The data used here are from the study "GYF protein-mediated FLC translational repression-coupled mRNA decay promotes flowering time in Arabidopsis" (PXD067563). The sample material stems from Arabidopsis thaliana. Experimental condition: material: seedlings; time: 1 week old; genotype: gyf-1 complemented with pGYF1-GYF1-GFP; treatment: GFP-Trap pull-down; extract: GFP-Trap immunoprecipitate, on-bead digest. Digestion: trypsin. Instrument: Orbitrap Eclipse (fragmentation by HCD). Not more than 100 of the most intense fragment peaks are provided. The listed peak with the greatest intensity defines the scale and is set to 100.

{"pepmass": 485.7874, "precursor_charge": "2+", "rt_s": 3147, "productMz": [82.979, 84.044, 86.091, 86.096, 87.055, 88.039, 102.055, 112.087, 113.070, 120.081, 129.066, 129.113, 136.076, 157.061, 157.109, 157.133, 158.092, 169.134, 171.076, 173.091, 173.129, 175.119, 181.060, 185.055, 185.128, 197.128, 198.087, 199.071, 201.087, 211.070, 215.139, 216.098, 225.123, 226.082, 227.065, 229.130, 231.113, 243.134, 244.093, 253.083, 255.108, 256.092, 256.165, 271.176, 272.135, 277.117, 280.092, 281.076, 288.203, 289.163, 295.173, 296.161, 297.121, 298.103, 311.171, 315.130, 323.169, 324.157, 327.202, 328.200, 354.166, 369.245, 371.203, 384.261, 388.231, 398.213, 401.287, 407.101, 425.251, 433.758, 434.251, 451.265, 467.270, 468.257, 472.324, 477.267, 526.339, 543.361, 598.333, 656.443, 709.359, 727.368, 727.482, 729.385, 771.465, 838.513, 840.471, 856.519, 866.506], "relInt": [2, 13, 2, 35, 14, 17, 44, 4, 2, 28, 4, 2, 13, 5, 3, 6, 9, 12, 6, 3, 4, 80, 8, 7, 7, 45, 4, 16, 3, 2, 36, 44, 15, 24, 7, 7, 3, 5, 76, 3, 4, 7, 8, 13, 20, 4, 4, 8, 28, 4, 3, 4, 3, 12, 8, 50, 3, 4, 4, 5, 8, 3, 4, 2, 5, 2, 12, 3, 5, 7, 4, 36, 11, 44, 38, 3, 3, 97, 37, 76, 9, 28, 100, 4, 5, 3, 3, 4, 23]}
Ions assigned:
| m/z | ion |
|---|---|
| 175.119 | y1 +R |
| 288.203 | y2 +L |
| 401.287 | y3 +I |
| 472.324 | y4 +A |
| 543.361 | y5 +A |
| 656.443 | y6 +L |
| 727.482 | y7 +A |
| 244.093 | b2 +DQ |
| 315.130 | b3 +A |
| 157.109 | y1-H2O |
| 158.092 | y1-NH3 |
| 271.176 | y2-NH3 |
| 384.261 | y3-NH3 |
| 526.339 | y5-NH3 |
| 838.513 | y8-NH3 |
| 226.082 | b2-H2O |
| 227.065 | b2-NH3 |
| 297.121 | b3-H2O |
| 298.103 | b3-NH3 |
| 88.039 | a1 |
| 216.098 | a2 |
| 157.133 | internal AL-CO |
| 185.128 | internal AL |
| 256.165 | internal ALA |
| 327.202 | internal ALAA |
| 84.044 | immonium Q-NH3 |
| 86.096 | immonium L/I |
| 112.087 | immonium R-NH3 |
| 129.113 | immonium R |
Peptide call: DQALAAILR (0.99)
Mods: none; Theoretical neutral mass: 969.5607 Da; Matched intensity: 56%; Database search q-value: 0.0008; Protein: (thale cress) hypothetical protein (AT9943_LOCUS6584, A0A7G2E8N4); Residues whose order the peaks leave open: D1-Q2